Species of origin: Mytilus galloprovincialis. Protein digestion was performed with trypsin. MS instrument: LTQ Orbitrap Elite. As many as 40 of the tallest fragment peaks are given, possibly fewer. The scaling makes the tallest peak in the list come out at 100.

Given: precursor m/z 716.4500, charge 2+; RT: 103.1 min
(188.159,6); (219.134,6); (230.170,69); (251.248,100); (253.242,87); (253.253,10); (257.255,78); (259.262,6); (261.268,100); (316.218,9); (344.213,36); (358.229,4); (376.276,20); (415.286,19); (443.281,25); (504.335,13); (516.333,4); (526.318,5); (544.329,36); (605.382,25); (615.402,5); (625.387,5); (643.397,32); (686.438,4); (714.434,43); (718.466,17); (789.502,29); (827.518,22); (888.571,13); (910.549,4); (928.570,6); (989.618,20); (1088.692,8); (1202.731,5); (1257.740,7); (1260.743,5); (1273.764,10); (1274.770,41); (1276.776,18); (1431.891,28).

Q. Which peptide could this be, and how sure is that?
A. (+229.16)-NVTVALTQK(+229.16)
Match confidence: 99%

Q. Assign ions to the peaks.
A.
230.17  tag ion
316.22  a1
344.21  b1
376.28  y1
415.29  a2
443.28  b2
504.34  y2
516.33  a3
526.32  b3-H2O
544.33  b3
605.38  y3
615.40  a4
625.39  b4-H2O
643.40  b4
686.44  a5
714.43  b5
718.47  y4
789.50  y5
827.52  b6
888.57  y6
910.55  b7-H2O
928.57  b7
989.62  y7
1088.69  y8
1431.89  p